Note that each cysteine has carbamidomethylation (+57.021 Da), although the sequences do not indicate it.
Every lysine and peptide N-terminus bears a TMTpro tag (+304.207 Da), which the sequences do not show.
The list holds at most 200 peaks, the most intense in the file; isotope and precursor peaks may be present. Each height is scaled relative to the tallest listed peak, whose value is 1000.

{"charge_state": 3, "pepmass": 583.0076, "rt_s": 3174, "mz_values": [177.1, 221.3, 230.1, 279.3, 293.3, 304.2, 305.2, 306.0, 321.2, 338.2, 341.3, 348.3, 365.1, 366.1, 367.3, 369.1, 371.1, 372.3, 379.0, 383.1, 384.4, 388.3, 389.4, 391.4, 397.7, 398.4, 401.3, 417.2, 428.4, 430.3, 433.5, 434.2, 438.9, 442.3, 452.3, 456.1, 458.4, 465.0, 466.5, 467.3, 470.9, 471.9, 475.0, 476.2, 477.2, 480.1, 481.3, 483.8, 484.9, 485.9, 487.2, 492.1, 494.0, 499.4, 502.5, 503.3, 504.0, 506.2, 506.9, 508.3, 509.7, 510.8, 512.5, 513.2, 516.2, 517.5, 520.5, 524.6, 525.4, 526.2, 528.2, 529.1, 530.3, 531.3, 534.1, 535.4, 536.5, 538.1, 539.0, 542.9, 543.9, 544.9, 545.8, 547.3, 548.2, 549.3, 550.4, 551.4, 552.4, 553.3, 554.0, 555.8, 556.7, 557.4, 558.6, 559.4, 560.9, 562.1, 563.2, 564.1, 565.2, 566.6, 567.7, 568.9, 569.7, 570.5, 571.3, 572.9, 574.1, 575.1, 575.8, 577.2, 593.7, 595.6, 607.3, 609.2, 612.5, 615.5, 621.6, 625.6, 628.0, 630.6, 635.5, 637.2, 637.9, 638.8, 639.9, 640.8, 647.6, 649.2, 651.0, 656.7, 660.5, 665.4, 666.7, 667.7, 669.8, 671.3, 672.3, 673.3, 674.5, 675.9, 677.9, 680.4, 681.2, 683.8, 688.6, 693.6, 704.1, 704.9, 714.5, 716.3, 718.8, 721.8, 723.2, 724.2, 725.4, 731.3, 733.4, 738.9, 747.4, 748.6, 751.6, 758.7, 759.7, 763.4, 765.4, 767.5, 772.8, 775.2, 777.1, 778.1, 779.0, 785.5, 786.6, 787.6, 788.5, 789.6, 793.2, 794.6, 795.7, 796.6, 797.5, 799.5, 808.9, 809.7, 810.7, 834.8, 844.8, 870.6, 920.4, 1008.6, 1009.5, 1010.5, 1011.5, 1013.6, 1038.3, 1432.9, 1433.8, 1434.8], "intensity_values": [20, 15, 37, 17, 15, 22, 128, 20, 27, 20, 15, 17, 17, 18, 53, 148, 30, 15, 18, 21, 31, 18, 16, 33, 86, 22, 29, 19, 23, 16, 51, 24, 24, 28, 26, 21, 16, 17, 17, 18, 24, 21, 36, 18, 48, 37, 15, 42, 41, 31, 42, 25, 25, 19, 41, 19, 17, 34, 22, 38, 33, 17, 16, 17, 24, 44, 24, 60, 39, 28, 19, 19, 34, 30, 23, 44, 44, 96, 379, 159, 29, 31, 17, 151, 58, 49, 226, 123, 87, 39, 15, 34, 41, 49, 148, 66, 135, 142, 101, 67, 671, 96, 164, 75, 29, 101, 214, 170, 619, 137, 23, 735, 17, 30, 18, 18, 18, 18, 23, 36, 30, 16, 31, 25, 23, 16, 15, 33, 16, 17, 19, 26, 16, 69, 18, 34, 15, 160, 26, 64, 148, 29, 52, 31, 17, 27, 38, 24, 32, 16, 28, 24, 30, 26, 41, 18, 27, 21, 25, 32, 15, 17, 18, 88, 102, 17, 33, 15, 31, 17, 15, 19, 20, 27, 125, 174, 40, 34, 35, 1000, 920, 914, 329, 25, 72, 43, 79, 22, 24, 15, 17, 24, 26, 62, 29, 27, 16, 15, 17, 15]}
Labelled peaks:
  794.6 b2
  577.2 precursor-H2O³⁺
  574.1 y5
  539.0 b5²⁺
  671.3 y6
  674.5 b8²⁺
  369.1 b1²⁺
  575.1 y5 isotope
  397.7 b2²⁺
  1010.5 y10
  487.2 y4
  1011.5 y10 isotope
  672.3 y6 isotope
Peptide: KGPGQPSSPQR [highly likely, 95%]
Modifications: only the fixed ones | Monoisotopic mass: 1746.0034 Da | Error: -1.4 ppm | Explained intensity: 26% | Bonds covered: 6 of 10 | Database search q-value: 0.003 | Organism: Homo sapiens | Observed mass: 1746.001 Da | Order taken from the database: P3-Q5, P9-R11

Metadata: Taxonomy: Homo sapiens. Sample conditions: strain: HEK293A; material: cells; extract: streptavidin pulldown of biotinylated proteins; multiplexed conditions: Galphaq(Q209L)-TurboID, Galphaq(wild type)-TurboID, TurboID-CaaX control. For digestion, trypsin was used. Instrument and fragmentation method: Orbitrap Fusion, CID. Low-resolution MS/MS; allow 0.5 m/z on fragment masses.